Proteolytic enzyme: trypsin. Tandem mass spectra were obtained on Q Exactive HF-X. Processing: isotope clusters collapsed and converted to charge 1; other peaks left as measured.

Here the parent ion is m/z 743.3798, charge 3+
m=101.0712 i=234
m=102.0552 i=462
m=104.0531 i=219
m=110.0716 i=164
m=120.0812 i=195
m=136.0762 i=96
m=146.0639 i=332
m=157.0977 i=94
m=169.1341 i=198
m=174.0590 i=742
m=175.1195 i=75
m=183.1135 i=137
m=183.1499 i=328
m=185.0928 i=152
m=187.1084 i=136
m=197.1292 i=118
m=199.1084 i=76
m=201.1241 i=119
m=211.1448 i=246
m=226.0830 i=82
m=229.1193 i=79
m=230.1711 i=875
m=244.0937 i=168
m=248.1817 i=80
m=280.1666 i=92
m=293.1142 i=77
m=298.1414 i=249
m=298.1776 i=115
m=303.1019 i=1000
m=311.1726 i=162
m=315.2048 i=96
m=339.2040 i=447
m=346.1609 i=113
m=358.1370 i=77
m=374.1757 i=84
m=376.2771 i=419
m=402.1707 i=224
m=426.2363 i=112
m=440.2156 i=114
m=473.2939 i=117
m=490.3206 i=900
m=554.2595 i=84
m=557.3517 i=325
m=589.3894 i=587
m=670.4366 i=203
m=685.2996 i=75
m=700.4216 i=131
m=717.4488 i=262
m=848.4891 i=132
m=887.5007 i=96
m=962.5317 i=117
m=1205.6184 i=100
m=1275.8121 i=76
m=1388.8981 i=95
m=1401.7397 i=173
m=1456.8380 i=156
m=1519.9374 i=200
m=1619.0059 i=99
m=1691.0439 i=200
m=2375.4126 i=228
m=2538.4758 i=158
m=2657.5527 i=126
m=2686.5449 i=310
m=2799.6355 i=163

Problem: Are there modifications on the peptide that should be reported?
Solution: Yes, list acetylation on the N-terminus and a TMT 6/10/11-plex tag on K17.

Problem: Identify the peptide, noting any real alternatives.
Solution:
1. (+42.01)-MEVSPLQPVNENMQVNK(+229.16), very high

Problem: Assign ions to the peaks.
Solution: 376.2771: y1, 490.3206: y2, 589.3894: y3, 717.4488: y4, 848.4891: y5, 962.5317: y6, 1205.6184: y8, 1401.7397: y10, 174.0590: b1, 303.1019: b2, 402.1707: b3, 473.2939: y2-NH3, 700.4216: y4-NH3, 146.0639: a1, 374.1757: a3, 280.1666: internal SPL-H2O, 298.1776: internal SPL, 311.1726: internal PVN, 339.2040: internal PLQ, 358.1370: internal NEN, 426.2363: internal SPLQ, 440.2156: internal PVNE, 554.2595: internal PVNEN, 685.2996: internal PVNENM, 101.0712: Imm-Q, 102.0552: Imm-E, 104.0531: Imm-M, 230.1711: intact tag

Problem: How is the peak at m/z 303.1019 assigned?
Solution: You are looking at b2 at m/z 303.1019, which corresponds to the first 2 residues (ME), charge 1+.

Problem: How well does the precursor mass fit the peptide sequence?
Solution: Taking 743.3799 as the calculated m/z, the error equals -0.2 ppm.

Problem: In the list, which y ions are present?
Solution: y1, y2, y3, y4, y5, y6, y8 and y10.

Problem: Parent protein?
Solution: DNA topoisomerase 2-alpha (TOP2A, P11388), residues 1 to 17.